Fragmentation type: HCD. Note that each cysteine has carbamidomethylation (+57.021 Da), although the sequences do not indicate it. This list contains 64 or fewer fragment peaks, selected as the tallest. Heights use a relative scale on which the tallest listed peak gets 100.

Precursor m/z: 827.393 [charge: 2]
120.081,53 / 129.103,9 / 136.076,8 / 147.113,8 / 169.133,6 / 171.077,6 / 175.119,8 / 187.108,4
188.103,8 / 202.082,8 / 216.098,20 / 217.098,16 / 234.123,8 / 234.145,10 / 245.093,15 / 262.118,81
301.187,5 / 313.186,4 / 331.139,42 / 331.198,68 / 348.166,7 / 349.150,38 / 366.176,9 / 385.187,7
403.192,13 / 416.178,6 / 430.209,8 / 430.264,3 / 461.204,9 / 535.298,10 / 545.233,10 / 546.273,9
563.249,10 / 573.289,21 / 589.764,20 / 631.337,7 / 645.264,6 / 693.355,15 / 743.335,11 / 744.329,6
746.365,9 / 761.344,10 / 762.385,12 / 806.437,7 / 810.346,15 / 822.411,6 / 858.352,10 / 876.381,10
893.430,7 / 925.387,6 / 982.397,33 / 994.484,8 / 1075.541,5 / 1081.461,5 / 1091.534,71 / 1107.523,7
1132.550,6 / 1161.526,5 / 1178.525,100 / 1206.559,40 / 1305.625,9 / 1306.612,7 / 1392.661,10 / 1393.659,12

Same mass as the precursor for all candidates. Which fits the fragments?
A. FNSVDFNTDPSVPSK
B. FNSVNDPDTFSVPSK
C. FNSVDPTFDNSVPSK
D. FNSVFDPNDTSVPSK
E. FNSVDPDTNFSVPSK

C: FNSVDPTFDNSVPSK. Matched b and y ions per candidate: 13 for A, 9 for B, 17 for C, 9 for D and 14 for E.

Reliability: confident
Annotated peaks:
  120.081 F immonium
  129.103 y1-H2O
  147.113 y1
  187.108 SV internal
  202.082 NS internal
  234.123 a2
  234.145 y2
  245.093 b2-NH3
  262.118 b2
  313.186 y3-H2O
  331.139 b3-H2O
  331.198 y3
  349.150 b3
  416.178 NSVD internal
  430.209 b4-H2O
  430.264 y4
  461.204 DPTF internal
  545.233 b5-H2O
  546.273 y10++
  563.249 b5
  631.337 y6
  743.335 b7-H2O
  746.365 y7
  761.344 b7
  893.430 y8
  994.484 y9
  1091.534 y10
  1206.559 y11
  1305.625 y12
  1392.661 y13
  1393.659 y13 M+1
Another precursor seems to contribute: FNSQPVGDCDFNVR/2 at m/z 827.87, with y1 175.119, y4 535.298, y7 925.387, y8 982.397, y10 1178.525